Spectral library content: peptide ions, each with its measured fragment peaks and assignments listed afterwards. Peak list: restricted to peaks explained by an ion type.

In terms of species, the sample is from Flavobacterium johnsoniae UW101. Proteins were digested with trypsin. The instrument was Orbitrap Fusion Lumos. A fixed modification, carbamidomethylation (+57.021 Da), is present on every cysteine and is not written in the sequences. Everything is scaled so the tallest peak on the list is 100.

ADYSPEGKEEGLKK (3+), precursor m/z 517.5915
130.09	5	y1-NH3
136.07	46	imm. Y
147.11	10	y1
157.10	2	internal SP-CO
159.08	19	a2
185.09	3	internal SP
186.12	2	internal GK
187.07	22	b2
199.11	6	internal PE-CO
223.11	14	internal YS-CO
227.10	9	internal PE
251.10	20	internal YS
275.21	6	y2
279.10	5	internal DY
296.12	2	internal SPE-H2O
314.13	2	internal SPE
350.13	4	b3
366.13	3	internal DYS
412.22	4	internal PEGK
419.15	2	b4-H2O
435.75	4	y8-H2O^2+
437.16	2	b4
444.76	5	y8^2+
445.31	6	y4
500.27	6	y9-H2O^2+
509.28	5	y9^2+
548.80	8	y10-H2O^2+
557.81	100	y10^2+
574.35	5	y5
592.32	7	y11-H2O^2+
601.32	44	y11^2+
670.30	2	internal PEGKEE
673.85	5	y12-H2O^2+
682.85	22	y12^2+
703.39	8	y6
731.36	3	y13-H2O^2+
731.86	3	y13-H2O^2+ iso1
740.37	18	y13^2+
831.49	3	y7
870.50	2	y8-H2O
888.51	25	y8
999.54	3	y9-H2O
1017.55	13	y9
1114.60	23	y10
1201.63	3	y11
Estimated confidence: 0.99

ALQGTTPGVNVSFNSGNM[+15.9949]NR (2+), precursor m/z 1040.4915
157.13	7	a2
175.12	4	y1
185.13	8	b2
254.15	6	internal PGV
289.16	3	y2
313.19	7	b3
368.19	10	internal PGVN
370.21	5	b4
406.17	3	internal FNSG
467.26	7	internal PGVNV
554.29	9	b6-H2O
607.26	3	y5
630.29	6	y6-CH4SO
694.29	6	y6
744.33	9	y7-CH4SO
746.33	3	y14-NH3^2+
754.85	4	y14^2+
808.33	8	y7
891.40	7	y8-CH4SO
955.40	7	y8
978.43	34	y9-CH4SO
1042.43	21	y9
1077.50	9	y10-CH4SO
1141.50	7	y10
1191.54	33	y11-CH4SO
1255.54	18	y11
1290.61	5	y12-CH4SO
1347.63	9	y13-CH4SO
1411.63	4	y13
1444.68	100	y14-CH4SO
1491.67	4	y14-NH3
1508.68	32	y14
1545.72	10	y15-CH4SO
1703.79	8	y17-CH4SO
Estimated confidence: 0.99

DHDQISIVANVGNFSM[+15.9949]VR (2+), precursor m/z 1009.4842
175.12	11	y1
225.10	15	a2
235.08	6	b2-H2O
244.09	8	internal DQ
253.09	93	b2
274.19	5	y2
350.11	24	b3-H2O
368.12	64	b3
381.15	7	internal HDQ
444.25	4	y4-CH4SO
468.18	14	a4
478.17	14	b4-H2O
479.15	5	b4-NH3
494.23	4	internal HDQI
496.18	82	b4
581.26	16	a5
591.25	7	b5-H2O
591.32	4	y5-CH4SO
592.24	4	b5-NH3
609.26	31	b5
678.28	34	b6-H2O
696.29	18	b6
762.38	23	y7-CH4SO
791.36	16	b7-H2O
809.37	7	b7
826.38	9	y7
861.45	11	y8-CH4SO
908.44	8	b8
925.45	5	y8
975.49	25	y9-CH4SO
979.48	3	b9
1039.49	7	y9
1046.53	61	y10-CH4SO
1110.53	16	y10
1145.60	67	y11-CH4SO
1209.60	16	y11
1258.68	26	y12-CH4SO
1322.68	5	y12
1345.71	100	y13-CH4SO
1409.71	17	y13
1458.80	27	y14-CH4SO
1522.79	4	y14
1586.85	12	y15-CH4SO
1701.88	15	y16-CH4SO
Estimated confidence: 0.99

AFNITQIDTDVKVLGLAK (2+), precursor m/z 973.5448
191.12	41	a2
200.14	36	y2-H2O
215.14	6	internal IT
218.15	13	y2
219.11	56	b2
228.13	15	internal NI
228.17	5	internal VK
230.11	22	internal TQ
242.15	5	internal QI
262.12	28	internal FN
270.18	7	internal VLG
311.17	12	internal NIT-H2O
329.18	10	internal NIT
331.23	5	y3
332.11	11	internal DTD
333.15	100	b3
343.20	12	internal ITQ
388.25	25	y4
418.24	17	a4
431.17	18	internal DTDV
445.19	8	internal IDTD
446.24	14	b4
501.34	24	y5
529.27	8	b5-H2O
530.26	6	b5-NH3
547.28	12	b5
600.40	22	y6
728.50	22	y7
827.57	26	y8
1043.64	24	y10
1158.67	46	y11
1271.75	36	y12
1382.78	12	y13-NH3
1399.80	14	y13
1500.85	34	y14
Estimated confidence: 0.99

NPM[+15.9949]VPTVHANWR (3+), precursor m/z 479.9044
171.11	5	internal PT-CO
175.12	8	y1
181.10	13	internal PT-H2O
184.11	5	a2
195.08	10	b2-NH3
199.11	7	internal PT
209.10	3	internal HA
212.10	4	b2
219.12	16	internal M[+15.9949]V-CO
245.09	18	internal PM[+15.9949]
247.11	3	internal M[+15.9949]V
280.16	11	internal VPT-H2O
298.17	5	internal VPT
342.11	5	b3-NH3
342.17	54	y5^2+
344.16	12	internal PM[+15.9949]V
359.14	5	b3
361.20	6	y2
391.70	10	y6^2+
433.22	8	y7-H2O^2+
435.23	3	internal PTVH
441.89	18	y11^3+
442.23	20	y7^2+
475.24	25	y3
481.75	6	y8-H2O^2+
490.75	93	y8^2+
531.28	3	y9-H2O^2+
540.29	28	y9^2+
542.26	4	internal PM[+15.9949]VPT
546.28	100	y4
581.81	3	y10-CH4SO^2+
613.81	3	y10^2+
641.33	5	internal PM[+15.9949]VPTV
666.31	3	y5-NH3
683.33	69	y5
782.40	20	y6
883.45	20	y7
980.50	44	y8
Estimated confidence: 0.99